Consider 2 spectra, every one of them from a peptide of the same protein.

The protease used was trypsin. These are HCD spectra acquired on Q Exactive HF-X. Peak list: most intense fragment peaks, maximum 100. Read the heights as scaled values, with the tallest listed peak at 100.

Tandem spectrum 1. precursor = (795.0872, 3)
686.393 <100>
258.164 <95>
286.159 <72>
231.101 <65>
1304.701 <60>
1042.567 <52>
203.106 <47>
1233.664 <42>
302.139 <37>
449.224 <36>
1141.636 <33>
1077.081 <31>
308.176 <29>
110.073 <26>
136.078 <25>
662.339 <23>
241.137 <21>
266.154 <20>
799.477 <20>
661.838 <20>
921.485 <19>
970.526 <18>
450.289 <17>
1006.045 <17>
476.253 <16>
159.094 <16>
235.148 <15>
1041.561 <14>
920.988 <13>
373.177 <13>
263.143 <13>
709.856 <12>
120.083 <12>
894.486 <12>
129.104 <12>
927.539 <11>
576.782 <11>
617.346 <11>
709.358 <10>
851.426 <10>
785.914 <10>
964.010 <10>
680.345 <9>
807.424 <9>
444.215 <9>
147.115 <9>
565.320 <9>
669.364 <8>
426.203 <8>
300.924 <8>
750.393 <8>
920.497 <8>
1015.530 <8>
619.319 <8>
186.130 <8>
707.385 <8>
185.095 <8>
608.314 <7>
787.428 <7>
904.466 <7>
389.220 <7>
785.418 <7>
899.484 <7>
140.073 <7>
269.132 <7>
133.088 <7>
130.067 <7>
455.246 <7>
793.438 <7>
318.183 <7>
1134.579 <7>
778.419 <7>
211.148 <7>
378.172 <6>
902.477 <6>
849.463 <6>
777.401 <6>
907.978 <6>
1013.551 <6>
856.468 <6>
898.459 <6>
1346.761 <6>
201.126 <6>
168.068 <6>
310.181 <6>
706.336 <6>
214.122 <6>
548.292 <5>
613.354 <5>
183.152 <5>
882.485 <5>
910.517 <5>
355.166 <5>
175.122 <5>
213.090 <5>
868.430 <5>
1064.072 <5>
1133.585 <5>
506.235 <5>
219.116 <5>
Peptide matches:
  TEAAAVEVEHLPEITIDDFRK	confident, 99%
Fragment matches: 110.073 is H immonium, 120.083 is F immonium, 129.104 is y1-H2O, 147.115 is y1, 203.106 is a2, 213.090 is b2-H2O, 214.122 is internal AAA, 231.101 is b2, 302.139 is b3, 355.166 is b4-H2O, 373.177 is b4, 426.203 is b5-H2O, 444.215 is b5, 450.289 is y3, 548.292 is y4-NH3, 565.320 is y4, 662.339 is y5-H2O, 680.345 is y5, 793.438 is y6, 856.468 is y14^2+, 894.486 is y7, 920.988 is y15^2+, 921.485 is y15^2+ M+1, 970.526 is y16^2+, 1006.045 is y17^2+, 1041.561 is y18^2+, 1077.081 is y19^2+, 1233.664 is y10, 1346.761 is y11
Probably mixed in: WVYVDQLPLSANGK [z=2] - 286.159 is b2, 318.183 is y3, 389.220 is y4, 449.224 is b3, 476.253 is y5, 686.393 is y7, 799.477 is y8, 904.466 is b7, 927.539 is y9, 1042.567 is y10, 1141.636 is y11, 1304.701 is y12

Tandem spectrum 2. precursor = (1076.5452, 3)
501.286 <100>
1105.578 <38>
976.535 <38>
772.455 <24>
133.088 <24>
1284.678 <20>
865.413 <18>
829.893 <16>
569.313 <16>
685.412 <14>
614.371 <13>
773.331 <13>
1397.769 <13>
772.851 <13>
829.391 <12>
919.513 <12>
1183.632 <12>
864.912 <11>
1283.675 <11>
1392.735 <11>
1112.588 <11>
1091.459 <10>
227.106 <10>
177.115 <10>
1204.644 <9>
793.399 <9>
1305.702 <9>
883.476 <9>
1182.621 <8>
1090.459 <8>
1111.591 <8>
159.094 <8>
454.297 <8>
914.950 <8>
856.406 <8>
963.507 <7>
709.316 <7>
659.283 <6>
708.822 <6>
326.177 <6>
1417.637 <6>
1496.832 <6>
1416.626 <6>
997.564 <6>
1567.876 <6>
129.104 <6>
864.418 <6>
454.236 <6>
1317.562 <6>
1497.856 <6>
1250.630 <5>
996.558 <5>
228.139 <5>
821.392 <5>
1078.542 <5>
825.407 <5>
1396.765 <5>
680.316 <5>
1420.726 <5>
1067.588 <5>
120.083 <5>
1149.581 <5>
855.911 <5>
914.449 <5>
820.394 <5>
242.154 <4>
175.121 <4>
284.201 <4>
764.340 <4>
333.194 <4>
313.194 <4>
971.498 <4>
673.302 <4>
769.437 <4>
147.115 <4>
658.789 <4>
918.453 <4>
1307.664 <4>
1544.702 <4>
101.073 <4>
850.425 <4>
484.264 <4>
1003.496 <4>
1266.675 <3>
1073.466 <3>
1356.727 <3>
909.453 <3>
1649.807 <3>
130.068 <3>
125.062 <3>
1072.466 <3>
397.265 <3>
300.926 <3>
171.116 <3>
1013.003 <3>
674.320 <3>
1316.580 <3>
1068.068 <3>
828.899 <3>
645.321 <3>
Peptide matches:
  KM(+15.99)FEQLGLDATGLNDWSTVEGFSAIPAGTR	confident, 99%
Fragment matches: 101.073 is Q immonium, 120.083 is F immonium, 159.094 is W immonium, 175.121 is y1, 284.201 is internal LGL, 333.194 is y3, 484.264 is y5-NH3, 501.286 is y5, 614.371 is y6, 645.321 is b12-H2O^2+, 680.316 is b5, 685.412 is y7, 793.399 is b6, 825.407 is b15^2+, 850.425 is b7, 909.453 is b16-H2O^2+, 918.453 is b16^2+, 919.513 is y9, 963.507 is b8, 976.535 is y10, 1003.496 is b18-H2O^2+, 1078.542 is b9, 1105.578 is y11, 1149.581 is b10, 1204.644 is y12, 1250.630 is b11, 1305.702 is y13, 1307.664 is b12, 1356.727 is b13-CH4SO, 1392.735 is y14, 1420.726 is b13, 1649.807 is b15

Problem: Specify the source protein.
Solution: Methionine--tRNA ligase (metS, A0A1D2KGM5, Brochothrix thermosphacta).

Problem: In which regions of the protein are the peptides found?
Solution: KMFEQLGLDATGLNDWSTVEGFSAIPAGTR (484-513), TEAAAVEVEHLPEITIDDFRK (546-566).

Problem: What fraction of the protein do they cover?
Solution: 8% of the sequence (51 out of 664 residues).